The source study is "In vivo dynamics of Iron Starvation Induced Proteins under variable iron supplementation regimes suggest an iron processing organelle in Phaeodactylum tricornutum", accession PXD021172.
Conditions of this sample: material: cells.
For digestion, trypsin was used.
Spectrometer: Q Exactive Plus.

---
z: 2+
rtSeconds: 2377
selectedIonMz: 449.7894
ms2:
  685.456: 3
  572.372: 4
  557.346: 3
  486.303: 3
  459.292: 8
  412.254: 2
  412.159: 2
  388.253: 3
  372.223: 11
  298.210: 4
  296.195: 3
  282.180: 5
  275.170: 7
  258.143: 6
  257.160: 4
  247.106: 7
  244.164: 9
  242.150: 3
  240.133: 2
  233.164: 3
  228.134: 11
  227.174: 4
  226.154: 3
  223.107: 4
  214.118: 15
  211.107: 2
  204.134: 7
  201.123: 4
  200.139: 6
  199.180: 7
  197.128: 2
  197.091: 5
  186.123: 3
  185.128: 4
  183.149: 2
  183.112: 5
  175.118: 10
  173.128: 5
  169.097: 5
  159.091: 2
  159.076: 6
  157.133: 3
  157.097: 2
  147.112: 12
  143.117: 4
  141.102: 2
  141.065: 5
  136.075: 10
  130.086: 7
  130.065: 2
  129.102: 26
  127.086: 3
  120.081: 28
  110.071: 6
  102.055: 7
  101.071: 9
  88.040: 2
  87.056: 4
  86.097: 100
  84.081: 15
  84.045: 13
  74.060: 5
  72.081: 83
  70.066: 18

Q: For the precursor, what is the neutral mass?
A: Multiplying (m/z − 1.00728) by 2 gives a neutral mass of 897.564 Da.

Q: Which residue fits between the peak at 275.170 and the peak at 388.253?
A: Taking the difference yields 113.083, in agreement with leucine or isoleucine (L/I), residue mass 113.084.

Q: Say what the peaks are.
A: imm. V (72.081), imm. Q-NH3 (84.045), imm. K-NH3 (84.081), imm. L/I (86.097), imm. N (87.056), imm. Q (101.071), y1-H2O (129.102), y1-NH3 (130.086), y1 (147.112), internal LA-CO (157.133), internal LA (185.128), a2 (186.123), b2-NH3 (197.091), internal LL-CO (199.180), internal NL-CO (200.139), b2 (214.118), internal LL (227.174), internal NL (228.134), internal IQ (242.150), y2-H2O (257.160), y2-NH3 (258.143), y2 (275.170), internal LLA (298.210), y3 (388.253), internal NLLA (412.254), y4 (459.292), y5 (572.372), y6 (685.456)

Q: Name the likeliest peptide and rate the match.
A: VNLLAIQK 99%

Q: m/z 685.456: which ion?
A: The ion at m/z 685.456 is y6, corresponding to the last 6 residues (LLAIQK), charge 1+.

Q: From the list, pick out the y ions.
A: y1, y2, y3, y4, y5 and y6.

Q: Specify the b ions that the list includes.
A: b2.

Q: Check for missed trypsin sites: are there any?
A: Missed sites: 0.